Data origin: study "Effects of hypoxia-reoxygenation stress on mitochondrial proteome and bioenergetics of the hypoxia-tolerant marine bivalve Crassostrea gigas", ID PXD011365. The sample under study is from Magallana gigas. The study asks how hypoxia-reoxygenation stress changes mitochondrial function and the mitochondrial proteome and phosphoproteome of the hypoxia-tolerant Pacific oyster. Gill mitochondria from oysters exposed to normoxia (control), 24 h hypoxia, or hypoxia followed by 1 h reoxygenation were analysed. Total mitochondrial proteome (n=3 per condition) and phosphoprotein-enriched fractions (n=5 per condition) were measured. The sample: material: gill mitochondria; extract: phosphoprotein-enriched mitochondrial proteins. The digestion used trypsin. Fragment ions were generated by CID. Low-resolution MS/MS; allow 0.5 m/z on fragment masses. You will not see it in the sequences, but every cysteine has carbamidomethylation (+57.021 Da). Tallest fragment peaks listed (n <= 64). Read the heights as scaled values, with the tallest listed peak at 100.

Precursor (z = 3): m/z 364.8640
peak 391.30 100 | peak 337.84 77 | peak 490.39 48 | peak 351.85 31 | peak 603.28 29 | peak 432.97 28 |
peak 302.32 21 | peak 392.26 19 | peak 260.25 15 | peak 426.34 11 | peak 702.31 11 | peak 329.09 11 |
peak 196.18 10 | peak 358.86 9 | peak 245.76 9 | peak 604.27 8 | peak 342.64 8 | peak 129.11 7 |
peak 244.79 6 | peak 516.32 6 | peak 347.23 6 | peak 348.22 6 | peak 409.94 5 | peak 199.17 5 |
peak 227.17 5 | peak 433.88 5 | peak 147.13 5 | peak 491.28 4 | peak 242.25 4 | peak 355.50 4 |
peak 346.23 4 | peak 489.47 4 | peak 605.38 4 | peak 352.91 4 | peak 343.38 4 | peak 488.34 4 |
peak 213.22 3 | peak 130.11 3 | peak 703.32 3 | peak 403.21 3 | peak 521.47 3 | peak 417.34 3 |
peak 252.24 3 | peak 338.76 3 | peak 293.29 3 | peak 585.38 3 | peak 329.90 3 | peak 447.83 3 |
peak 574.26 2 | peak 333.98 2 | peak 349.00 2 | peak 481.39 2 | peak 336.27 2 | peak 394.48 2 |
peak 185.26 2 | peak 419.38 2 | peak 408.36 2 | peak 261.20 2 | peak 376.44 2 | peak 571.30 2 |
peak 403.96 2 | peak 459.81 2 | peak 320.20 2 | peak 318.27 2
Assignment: LKMDDVMIK - 99%
Modified residues: none
Calculated monoisotopic mass: 1091.5719 Da
Explained intensity: 57%
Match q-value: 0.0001
Marked peaks:
129.11,y1-H2O+
147.13,y1+
196.18,y3++
244.79,b4++
245.76,y4++
260.25,y2+
302.32,b5++
351.85,b6++
358.86,prec-H2O+++
391.30,y3+
392.26,y3+ isotope
426.34,y7++
488.34,b4+
490.39,y4+ or y8++
603.28,b5+
604.27,b5+ isotope
702.31,b6+
703.32,b6+ isotope